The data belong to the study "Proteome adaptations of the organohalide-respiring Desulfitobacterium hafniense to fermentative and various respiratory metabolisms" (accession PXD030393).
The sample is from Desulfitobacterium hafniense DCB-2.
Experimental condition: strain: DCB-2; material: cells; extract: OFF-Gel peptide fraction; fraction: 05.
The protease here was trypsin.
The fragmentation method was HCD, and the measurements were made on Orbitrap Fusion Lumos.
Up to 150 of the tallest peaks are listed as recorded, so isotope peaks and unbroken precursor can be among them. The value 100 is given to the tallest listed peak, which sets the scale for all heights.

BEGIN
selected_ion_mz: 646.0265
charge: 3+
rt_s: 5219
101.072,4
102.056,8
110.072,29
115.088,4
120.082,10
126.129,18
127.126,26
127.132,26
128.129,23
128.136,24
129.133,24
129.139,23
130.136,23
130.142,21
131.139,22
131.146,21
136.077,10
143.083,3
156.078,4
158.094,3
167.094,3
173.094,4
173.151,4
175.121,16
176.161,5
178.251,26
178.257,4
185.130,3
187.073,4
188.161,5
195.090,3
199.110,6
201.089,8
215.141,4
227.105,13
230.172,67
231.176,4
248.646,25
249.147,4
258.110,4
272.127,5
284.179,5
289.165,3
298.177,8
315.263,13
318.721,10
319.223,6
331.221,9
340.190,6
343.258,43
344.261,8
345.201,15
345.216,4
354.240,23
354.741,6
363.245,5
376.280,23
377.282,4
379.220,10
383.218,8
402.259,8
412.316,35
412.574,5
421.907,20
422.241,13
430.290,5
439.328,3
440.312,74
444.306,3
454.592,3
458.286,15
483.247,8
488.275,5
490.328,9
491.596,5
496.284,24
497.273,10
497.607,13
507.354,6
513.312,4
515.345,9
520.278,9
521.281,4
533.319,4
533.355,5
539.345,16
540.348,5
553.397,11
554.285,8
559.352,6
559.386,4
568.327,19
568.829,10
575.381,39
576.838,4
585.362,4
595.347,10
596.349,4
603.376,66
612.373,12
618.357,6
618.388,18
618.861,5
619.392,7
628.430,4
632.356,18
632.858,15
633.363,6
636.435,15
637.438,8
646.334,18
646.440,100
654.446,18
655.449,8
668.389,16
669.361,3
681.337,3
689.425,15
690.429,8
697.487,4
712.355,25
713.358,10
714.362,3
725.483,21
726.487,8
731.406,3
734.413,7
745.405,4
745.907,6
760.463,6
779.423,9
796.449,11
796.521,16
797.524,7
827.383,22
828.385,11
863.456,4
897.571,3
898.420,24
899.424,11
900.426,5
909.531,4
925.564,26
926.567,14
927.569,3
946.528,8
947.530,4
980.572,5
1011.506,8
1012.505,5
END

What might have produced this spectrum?
(+229.16)-IPLTAAELADGTAGHNR, probability 0.99

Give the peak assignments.
y(1) 175.121
y(2) 289.165
y(4) 483.247
y(5) 554.285
y(7) 712.355
y(8) 827.383
y(9) 898.420
y(10) 1011.506
b(1) 343.258
b(2) 440.312
b(3) 553.397
b(4) 654.446
b(5) 725.483
b(6) 796.521
b(7) 925.564
y(1)-NH3 158.094
b(4)-H2O 636.435
a(1) 315.263
a(2) 412.316
a(5) 697.487
a(7) 897.571
AAE internal 272.127
E immonium 102.056
H immonium 110.072
whole tag 230.172
reporter ion 126.129
reporter ion 127.126
reporter ion 127.132
reporter ion 128.129
reporter ion 128.136
reporter ion 129.133
reporter ion 129.139
reporter ion 130.136
reporter ion 130.142
reporter ion 131.139
reporter ion 131.146
whole tag isotope 231.176
b(1) isotope 344.261
b(4)-H2O isotope 637.438
b(4) isotope 655.449
y(7) isotope 713.358
y(7) 2nd isotope 714.362
b(5) isotope 726.487
b(6) isotope 797.524
y(8) isotope 828.385
y(9) isotope 899.424
y(9) 2nd isotope 900.426
b(7) isotope 926.567
b(7) 2nd isotope 927.569
y(10) isotope 1012.505